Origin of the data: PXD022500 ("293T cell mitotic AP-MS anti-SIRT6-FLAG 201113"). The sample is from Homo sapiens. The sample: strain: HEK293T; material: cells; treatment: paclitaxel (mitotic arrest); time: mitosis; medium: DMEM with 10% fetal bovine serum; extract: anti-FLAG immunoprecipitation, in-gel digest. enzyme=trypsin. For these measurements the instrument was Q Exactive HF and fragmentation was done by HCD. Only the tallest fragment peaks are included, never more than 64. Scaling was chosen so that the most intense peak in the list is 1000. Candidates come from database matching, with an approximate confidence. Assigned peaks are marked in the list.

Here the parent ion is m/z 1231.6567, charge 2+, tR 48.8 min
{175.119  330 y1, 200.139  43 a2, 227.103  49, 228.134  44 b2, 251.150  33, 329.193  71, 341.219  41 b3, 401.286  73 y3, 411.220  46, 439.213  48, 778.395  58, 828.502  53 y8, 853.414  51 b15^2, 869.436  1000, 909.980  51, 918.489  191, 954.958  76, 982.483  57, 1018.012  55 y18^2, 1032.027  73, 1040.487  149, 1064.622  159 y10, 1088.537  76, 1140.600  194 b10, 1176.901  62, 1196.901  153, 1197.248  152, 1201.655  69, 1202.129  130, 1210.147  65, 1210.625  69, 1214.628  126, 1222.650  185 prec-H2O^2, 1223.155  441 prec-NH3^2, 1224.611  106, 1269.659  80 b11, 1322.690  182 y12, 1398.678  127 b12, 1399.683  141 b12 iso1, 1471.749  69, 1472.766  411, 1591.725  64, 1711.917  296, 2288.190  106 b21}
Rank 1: [Carbamidomethyl]-AVLSAEQLRDEEVHAGLGELLR (0.35); something else (0.65)